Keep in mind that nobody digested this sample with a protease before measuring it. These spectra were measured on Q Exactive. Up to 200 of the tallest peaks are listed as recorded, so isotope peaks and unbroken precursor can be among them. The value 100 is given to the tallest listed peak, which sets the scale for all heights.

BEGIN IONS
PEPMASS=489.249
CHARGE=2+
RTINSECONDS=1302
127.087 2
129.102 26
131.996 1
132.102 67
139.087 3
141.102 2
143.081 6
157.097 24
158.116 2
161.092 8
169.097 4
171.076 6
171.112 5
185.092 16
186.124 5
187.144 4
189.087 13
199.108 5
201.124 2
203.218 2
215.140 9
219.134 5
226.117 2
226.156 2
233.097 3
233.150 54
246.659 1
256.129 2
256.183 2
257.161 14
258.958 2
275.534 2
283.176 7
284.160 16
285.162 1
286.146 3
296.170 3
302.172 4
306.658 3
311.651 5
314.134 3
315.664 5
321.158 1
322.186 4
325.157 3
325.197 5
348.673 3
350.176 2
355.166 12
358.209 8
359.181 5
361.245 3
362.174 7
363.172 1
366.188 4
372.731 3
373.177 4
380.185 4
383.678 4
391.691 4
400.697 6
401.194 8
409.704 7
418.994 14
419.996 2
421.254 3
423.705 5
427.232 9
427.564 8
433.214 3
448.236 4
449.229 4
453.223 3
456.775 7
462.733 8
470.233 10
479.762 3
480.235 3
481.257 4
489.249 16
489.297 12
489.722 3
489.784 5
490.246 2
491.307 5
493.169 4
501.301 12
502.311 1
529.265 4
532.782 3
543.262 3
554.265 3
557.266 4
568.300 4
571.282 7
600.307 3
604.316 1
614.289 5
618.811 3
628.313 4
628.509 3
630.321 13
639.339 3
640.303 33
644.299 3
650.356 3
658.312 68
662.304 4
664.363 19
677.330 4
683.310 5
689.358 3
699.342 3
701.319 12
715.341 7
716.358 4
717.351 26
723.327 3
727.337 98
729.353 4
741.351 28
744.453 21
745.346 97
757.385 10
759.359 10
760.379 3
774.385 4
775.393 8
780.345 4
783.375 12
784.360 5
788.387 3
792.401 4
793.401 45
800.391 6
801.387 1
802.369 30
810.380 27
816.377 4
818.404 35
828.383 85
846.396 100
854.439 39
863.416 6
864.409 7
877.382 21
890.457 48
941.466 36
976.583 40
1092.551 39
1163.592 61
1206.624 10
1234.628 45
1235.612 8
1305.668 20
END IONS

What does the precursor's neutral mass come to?
976.483 Da, found by subtracting 1.00728 from the m/z and multiplying the difference by 2.

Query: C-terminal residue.
Residue: leucine or isoleucine (L/I).

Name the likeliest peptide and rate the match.
SPERSTSTL - confident

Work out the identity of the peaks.
y1+ +L (132.102) | y2+ +T (233.150) | y6+ (664.363) | y7+ +E (793.401) | y8+ +P (890.457) | b2+ +SP (185.092) | b3+ +E (314.134) | b4+ +R (470.233) | b5+ +S (557.266) | b6+ +T (658.312) | b7+ +S (745.346) | b7++ (373.177) | b8+ +T (846.396) | b8++ (423.705) | y2-H2O+ (215.140) | y3-H2O+ (302.172) | y7-H2O+ (775.393) | b6-H2O+ (640.303) | b7-H2O+ (727.337) | b8-H2O+ (828.383) | a2+ (157.097) | a6+ (630.321) | a7+ (717.351) | a8+ (818.404) | p++ (489.249) | int ST-CO (161.092) | int ST-H2O (171.076) | int ST (189.087) | int PERST (571.282)

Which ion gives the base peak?
The peak at m/z 846.396 is b8+: the first 8 residues (SPERSTST), charge 1+.

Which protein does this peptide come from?
DDB1- and CUL4-associated factor 5 (DCAF5, Q96JK2), residues 632 to 640.